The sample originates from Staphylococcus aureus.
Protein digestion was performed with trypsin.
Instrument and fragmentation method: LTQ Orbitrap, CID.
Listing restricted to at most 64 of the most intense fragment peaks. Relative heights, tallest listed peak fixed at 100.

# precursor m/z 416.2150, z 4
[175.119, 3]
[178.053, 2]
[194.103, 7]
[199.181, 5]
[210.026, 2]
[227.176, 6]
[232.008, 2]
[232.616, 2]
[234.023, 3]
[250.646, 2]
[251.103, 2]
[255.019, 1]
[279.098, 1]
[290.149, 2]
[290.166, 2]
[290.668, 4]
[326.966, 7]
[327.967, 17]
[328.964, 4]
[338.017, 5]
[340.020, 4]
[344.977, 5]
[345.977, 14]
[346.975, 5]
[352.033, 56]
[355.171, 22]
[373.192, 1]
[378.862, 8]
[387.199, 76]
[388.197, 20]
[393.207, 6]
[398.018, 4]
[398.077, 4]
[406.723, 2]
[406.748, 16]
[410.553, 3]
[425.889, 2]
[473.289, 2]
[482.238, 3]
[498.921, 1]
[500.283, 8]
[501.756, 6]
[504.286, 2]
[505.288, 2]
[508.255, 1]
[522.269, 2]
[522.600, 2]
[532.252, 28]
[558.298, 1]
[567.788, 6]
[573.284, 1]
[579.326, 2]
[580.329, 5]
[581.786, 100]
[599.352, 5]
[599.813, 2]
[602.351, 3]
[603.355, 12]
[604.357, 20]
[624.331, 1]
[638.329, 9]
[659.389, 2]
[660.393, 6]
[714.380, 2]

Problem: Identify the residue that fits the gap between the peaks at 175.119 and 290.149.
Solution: The spacing comes out at 115.030. That corresponds to aspartate (D), residue mass 115.027.

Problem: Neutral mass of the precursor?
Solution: Neutral mass: 1660.831 Da; formula: (m/z − 1.00728) × 4.

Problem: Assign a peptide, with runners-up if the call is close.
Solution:
#1 PAASHALHYDVLPDR, 99%

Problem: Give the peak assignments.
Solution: 175.119 = y1; 194.103 = y3++; 232.616 = b5++; 250.646 = y4++; 251.103 = YD-CO internal; 279.098 = YD internal; 290.149 = y2; 355.171 = b10+++; 387.199 = y3; 388.197 = b11+++; 393.207 = b8++; 425.889 = b12+++; 500.283 = y4; 522.269 = y14+++; 522.600 = y14+++ isotope; 532.252 = b10++; 581.786 = b11++; 599.352 = y5; 599.813 = y10++; 638.329 = b12++; 714.380 = y6